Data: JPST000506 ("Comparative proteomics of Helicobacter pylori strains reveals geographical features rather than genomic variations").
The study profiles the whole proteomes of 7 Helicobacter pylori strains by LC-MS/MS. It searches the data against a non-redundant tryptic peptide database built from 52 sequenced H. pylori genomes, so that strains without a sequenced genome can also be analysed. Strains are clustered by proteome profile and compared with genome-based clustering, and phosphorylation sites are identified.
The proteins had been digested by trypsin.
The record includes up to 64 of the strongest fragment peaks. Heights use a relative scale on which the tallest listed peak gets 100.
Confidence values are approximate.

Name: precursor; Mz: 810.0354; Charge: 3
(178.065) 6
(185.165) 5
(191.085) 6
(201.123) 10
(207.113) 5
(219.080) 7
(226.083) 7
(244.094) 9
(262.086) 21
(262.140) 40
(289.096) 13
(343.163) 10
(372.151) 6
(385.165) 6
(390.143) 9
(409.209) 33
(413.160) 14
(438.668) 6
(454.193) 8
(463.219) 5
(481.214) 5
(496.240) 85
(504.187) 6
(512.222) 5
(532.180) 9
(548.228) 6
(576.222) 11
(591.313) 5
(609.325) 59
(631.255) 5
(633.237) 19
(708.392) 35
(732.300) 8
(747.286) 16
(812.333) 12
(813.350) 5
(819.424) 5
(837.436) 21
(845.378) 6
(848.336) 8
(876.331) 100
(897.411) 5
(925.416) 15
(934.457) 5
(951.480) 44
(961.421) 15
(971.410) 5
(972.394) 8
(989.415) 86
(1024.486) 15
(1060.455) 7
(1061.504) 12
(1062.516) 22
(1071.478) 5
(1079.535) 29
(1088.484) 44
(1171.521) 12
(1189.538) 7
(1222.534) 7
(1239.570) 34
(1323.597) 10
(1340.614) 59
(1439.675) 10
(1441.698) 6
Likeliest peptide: M[+15.9949]AGHYGNELVTC[+57.0215]QNEVLSFDK
Probability correct: 99%
Modified residues: oxidation on M1 and carbamidomethylation on C12
Molecular formula: C103H158N28O36S2
Monoisotopic mass: 2427.0835 Da
Precursor mass error: +0.4 ppm
Explained intensity: 90%
Bond coverage: 16 of 20
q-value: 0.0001
Organism: Helicobacter pylori
Neutral mass: 2427.084 Da
Residues the ladder does not order: M1-A2, G3-H4, G6-N7, D20-K21
Fragment annotation: 191.085 = a2, 201.123 = VT internal, 219.080 = b2, 226.083 = NE-18 internal, 244.094 = NE internal, 262.086 = TC[+57.0215] internal, 262.140 = y2, 289.096 = C[+57.0215]Q internal, 343.163 = NEV internal, 372.151 = QNE internal, 385.165 = a4, 390.143 = TC[+57.0215]Q internal, 409.209 = y3, 413.160 = b4, 438.668 = b8^2, 463.219 = LSFD internal, 496.240 = y4, 504.187 = TC[+57.0215]QN internal, 512.222 = b5-64, 532.180 = C[+57.0215]QNE internal, 548.228 = a5, 576.222 = b5, 591.313 = y5-18, 609.325 = y5, 708.392 = y6, 747.286 = b7, 812.333 = b8-64, 819.424 = y7-18, 837.436 = y7, 848.336 = a8, 876.331 = b8, 925.416 = b9-64, 934.457 = y8-17, 951.480 = y8, 961.421 = a9, 971.410 = b9-18, 972.394 = b9-17, 989.415 = b9, 1024.486 = b10-64, 1062.516 = y9-17, 1079.535 = y9, 1088.484 = b10, 1171.521 = b11-18, 1189.538 = b11, 1222.534 = y10-17, 1239.570 = y10, 1323.597 = y11-17, 1340.614 = y11, 1439.675 = y12